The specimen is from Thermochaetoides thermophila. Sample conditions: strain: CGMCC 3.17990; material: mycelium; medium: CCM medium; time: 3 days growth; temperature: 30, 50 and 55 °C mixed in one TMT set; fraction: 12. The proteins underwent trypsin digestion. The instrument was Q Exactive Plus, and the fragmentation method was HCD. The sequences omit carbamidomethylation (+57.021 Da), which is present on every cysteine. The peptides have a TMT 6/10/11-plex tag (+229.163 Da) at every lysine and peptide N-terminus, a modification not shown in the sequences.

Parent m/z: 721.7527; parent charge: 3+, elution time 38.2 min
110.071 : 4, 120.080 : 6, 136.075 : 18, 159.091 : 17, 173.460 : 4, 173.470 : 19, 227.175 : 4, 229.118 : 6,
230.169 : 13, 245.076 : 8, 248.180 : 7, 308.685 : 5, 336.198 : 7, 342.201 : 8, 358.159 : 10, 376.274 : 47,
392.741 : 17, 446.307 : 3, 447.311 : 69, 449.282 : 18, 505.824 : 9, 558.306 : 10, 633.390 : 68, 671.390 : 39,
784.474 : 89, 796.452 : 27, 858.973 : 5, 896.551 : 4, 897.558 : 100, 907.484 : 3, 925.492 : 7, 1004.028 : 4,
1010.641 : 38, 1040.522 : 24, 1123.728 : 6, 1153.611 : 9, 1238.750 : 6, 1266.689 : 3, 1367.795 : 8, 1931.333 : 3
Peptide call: AQELLLILDEYWAK (99%)
Chemical formula: C97[13C]8H165N19[15N]2O27 | Calculated monoisotopic mass: 2162.2393 Da | Share of listed intensity explained: 85% | Bonds covered: 11 of 13 | Protein match: Uncharacterized protein (CTHT_0006720, G0RYH6) | Protein positions: 262-275 | Order not fixed by the main ion series: A1-E3
Fragment assignments: 136.075 -> Imm-Y, 159.091 -> Imm-W, 227.175 -> internal LL, 229.118 -> internal LD, 230.169 -> intact tag, 245.076 -> internal DE, 308.685 -> y3-NH3++, 342.201 -> internal ILD, 358.159 -> internal LDE, 376.274 -> y1, 447.311 -> y2, 558.306 -> b3, 633.390 -> y3, 671.390 -> b4, 784.474 -> b5, 796.452 -> y4, 897.558 -> b6, 907.484 -> y5-H2O, 925.492 -> y5, 1010.641 -> b7, 1040.522 -> y6, 1123.728 -> b8, 1153.611 -> y7, 1238.750 -> b9, 1266.689 -> y8, 1367.795 -> b10